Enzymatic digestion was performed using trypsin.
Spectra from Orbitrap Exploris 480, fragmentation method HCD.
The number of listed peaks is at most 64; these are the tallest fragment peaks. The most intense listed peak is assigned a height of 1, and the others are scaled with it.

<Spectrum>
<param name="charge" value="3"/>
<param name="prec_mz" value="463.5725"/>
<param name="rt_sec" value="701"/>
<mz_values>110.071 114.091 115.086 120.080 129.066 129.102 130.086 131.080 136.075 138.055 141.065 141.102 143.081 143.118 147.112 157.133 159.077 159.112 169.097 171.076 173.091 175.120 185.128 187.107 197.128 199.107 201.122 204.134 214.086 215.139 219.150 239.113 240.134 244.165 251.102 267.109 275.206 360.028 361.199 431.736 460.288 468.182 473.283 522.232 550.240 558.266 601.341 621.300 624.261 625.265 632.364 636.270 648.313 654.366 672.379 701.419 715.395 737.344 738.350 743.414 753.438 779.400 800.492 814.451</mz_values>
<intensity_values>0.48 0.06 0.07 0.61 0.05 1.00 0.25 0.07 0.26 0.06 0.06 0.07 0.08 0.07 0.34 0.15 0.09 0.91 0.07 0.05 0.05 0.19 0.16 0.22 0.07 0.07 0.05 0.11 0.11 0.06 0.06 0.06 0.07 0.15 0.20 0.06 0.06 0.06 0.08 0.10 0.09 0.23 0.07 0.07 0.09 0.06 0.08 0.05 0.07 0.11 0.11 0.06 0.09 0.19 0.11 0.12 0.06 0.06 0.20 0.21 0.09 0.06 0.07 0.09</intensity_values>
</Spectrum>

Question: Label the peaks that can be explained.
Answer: 175.12 is y1, 460.29 is y4, 654.37 is y6, 753.44 is y7, 267.11 is b2, 468.18 is b4, 636.27 is b6, 239.11 is a2, 110.07 is imm H

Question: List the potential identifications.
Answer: HESNPAVGHAITR 99%

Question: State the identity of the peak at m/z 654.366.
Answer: Ion: y6. m/z: 654.366. Corresponds to the last 6 residues (GHAITR), charge 1+.

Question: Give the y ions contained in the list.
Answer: y1, y4, y6 and y7.

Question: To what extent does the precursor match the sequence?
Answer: Using the theoretical m/z of 463.5725, one obtains an error of 0.0 ppm.

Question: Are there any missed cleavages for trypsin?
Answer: None were missed.